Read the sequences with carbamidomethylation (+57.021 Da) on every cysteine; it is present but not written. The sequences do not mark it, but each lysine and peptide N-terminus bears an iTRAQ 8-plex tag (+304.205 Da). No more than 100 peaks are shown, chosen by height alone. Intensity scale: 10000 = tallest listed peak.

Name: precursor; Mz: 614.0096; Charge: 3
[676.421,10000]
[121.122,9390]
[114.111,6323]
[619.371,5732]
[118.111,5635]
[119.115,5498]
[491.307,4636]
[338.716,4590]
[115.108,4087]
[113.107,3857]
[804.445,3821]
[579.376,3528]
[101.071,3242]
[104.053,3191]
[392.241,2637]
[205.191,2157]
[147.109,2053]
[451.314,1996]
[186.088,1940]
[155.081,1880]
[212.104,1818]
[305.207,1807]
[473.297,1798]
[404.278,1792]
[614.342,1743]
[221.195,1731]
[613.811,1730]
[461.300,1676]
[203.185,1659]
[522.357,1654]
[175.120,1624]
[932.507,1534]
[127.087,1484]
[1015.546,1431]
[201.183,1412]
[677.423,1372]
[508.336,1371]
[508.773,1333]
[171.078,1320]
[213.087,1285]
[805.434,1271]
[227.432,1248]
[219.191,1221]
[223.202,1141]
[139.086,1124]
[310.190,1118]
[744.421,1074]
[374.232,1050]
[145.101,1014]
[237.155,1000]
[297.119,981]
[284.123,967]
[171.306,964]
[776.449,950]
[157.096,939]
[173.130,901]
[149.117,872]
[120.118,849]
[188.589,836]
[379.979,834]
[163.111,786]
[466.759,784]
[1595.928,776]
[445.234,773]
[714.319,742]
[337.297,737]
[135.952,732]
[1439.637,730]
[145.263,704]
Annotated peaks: {"451.31": "y(1) +K", "522.36": "y(2) +A", "579.38": "y(3) +G", "676.42": "y(4) +P", "338.72": "y(4)²⁺", "392.24": "b(1) +S", "491.31": "b(2) +V", "619.37": "b(3) +Q", "804.45": "b(5) +GQ", "932.51": "b(6) +Q", "473.30": "b(2)-H2O", "1015.55": "b(7)-H2O", "776.45": "a(5)", "127.09": "internal PG-CO", "155.08": "internal PG", "186.09": "internal QG", "101.07": "immonium Q", "104.05": "immonium M", "113.11": "reporter ion", "114.11": "reporter ion", "115.11": "reporter ion", "118.11": "reporter ion", "119.12": "reporter ion", "120.12": "reporter ion", "121.12": "reporter ion", "677.42": "y(4)+i"}
Best hit: SVQGQQTMPGAK
P(correct): 99%
Mods: only the fixed ones
Formula: C64[13C]14H134N22[15N]2O24S
Monoisotopic mass: 1839.0134 Da
Precursor error: -3.5 ppm
Share of listed intensity explained: 64%
Bond coverage: 9 of 11
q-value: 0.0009
Species: Capra hircus
Measured neutral mass: 1839.007 Da

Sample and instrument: The sample was taken from Capra hircus. Recorded for this sample: strain: Anhui white goat; material: ovary; itraq mix: prepubertal and pubertal ovaries. Enzymatic digestion was performed using trypsin. Data acquired on Q Exactive HF.